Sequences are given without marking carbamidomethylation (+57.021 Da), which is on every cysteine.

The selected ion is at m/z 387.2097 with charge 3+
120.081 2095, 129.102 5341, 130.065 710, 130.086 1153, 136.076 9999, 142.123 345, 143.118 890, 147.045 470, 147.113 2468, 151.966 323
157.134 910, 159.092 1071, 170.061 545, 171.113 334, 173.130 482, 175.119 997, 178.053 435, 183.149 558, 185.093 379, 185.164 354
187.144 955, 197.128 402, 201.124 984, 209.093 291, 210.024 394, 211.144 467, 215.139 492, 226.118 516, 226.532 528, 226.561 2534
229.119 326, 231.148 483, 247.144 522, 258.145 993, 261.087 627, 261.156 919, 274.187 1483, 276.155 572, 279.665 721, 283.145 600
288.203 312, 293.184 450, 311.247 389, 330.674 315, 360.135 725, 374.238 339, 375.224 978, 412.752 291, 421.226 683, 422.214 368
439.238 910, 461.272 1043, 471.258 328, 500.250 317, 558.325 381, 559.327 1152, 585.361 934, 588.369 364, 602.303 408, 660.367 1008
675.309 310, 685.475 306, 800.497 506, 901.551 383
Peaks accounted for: {"y1 +K": 147.11, "y2 +N": 261.16, "y3 +L": 374.24, "y4 +S": 461.27, "y5 +P": 558.33, "y5²⁺": 279.67, "b3 +KYF": 439.24, "b4 +Y": 602.30, "y1-H2O": 129.10, "y1-NH3": 130.09, "b3-H2O": 421.23, "b3-NH3": 422.21, "imm(F)": 120.08, "imm(Y)": 136.08}
Matches:
1) KYFYPSLNK, almost certain, 99%
Chemical formula: C57H82N12O14 | Intensity explained: 46% | Protein match: PLP-dependent enzyme possibly involved in cell wall biogenesis (Ferpe_1104, H9UCG5) | Protein positions: 307-315 | Measured neutral mass: 1158.607 Da | Order not fixed by the main ion series: K1-F3

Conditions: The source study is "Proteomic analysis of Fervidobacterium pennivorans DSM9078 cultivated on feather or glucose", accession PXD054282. The sample derives from Fervidobacterium pennivorans DSM 9078. Recorded for this sample: strain: DSM 9078; genome: CP003260. Protease used: trypsin. Which instrument? Orbitrap Exploris 480.